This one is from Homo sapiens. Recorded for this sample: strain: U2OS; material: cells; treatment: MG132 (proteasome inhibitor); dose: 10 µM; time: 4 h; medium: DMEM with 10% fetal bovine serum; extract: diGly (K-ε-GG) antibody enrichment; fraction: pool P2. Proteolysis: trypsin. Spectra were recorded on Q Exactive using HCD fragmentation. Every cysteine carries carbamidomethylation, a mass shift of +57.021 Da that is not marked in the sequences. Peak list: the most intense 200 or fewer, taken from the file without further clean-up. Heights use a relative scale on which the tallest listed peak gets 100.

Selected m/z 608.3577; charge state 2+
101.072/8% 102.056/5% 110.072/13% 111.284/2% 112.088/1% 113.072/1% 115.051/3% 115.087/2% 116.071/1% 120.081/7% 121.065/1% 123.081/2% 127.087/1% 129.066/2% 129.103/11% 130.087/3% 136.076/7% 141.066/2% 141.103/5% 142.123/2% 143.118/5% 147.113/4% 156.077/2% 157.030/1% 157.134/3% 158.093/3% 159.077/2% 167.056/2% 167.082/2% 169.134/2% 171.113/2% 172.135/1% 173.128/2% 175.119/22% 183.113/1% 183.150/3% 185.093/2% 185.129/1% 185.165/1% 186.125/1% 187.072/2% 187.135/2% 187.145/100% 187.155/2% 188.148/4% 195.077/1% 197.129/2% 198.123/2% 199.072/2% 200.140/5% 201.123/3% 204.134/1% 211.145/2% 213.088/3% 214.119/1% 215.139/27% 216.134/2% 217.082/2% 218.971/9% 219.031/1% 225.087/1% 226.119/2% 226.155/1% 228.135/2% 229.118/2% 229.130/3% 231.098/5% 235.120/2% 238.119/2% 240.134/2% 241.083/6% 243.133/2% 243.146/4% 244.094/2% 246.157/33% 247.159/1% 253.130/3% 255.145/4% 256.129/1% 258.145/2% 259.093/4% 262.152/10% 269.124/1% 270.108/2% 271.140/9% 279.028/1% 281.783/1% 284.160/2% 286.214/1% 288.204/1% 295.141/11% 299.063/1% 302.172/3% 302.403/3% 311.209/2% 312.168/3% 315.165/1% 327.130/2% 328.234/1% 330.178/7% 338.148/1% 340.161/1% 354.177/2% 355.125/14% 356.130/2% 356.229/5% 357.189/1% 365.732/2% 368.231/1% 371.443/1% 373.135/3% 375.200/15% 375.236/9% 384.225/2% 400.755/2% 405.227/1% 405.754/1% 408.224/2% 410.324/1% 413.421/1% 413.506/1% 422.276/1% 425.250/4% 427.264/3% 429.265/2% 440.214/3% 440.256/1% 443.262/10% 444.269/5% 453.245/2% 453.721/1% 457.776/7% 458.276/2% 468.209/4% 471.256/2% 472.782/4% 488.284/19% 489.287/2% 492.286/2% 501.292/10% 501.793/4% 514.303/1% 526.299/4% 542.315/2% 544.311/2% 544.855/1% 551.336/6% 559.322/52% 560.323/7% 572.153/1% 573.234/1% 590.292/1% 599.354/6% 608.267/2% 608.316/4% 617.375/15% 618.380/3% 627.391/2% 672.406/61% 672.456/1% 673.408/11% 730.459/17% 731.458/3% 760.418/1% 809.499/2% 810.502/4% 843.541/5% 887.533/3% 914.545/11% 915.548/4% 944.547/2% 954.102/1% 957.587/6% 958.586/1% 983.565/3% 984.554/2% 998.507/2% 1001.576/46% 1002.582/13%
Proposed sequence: TLSK[GG]LALEAR 0.99
Precursor mass error: +2.1 ppm | Source protein: Intraflagellar transport protein 172 homolog (IFT172, Q9UG01) | Order taken from the database: T1-L2
Fragment assignments: 102.06 is imm E, 112.09 is imm R-NH3, 157.13 is int LA-CO, 158.09 is y1-NH3, 173.13 is int LS-CO, 175.12 is y1, 183.11 is int LS-H2O, 185.13 is int LA, 187.15 is a2, 188.15 is a2 iso1, 197.13 is b2-H2O, 201.12 is int LS, 215.14 is b2, 229.13 is y2-NH3, 243.13 is int LE, 246.16 is y2, 247.16 is y2 iso1, 284.16 is b3-H2O, 302.17 is b3, 312.17 is int SK[GG]-H2O, 328.23 is int K[GG]L-CO, 330.18 is int SK[GG], 356.23 is int K[GG]L, 357.19 is y3-H2O, 375.20 is y3, 425.25 is int LSK[GG]-H2O, 443.26 is int LSK[GG], 444.27 is int LSK[GG] iso1, 457.78 is y7++, 458.28 is y7++ iso1, 471.26 is y4-NH3, 488.28 is y4, 489.29 is y4 iso1, 492.29 is y8-H2O++, 501.29 is y8++, 501.79 is y8++ iso1, 514.30 is int SK[GG]LA, 526.30 is b4-H2O, 544.31 is b4, 559.32 is y5, 560.32 is y5 iso1, 599.35 is precursor-H2O++, 672.41 is y6, 673.41 is y6 iso1, 914.55 is y7, 915.55 is y7 iso1, 983.57 is y8-H2O, 984.55 is y8-NH3, 1001.58 is y8, 1002.58 is y8 iso1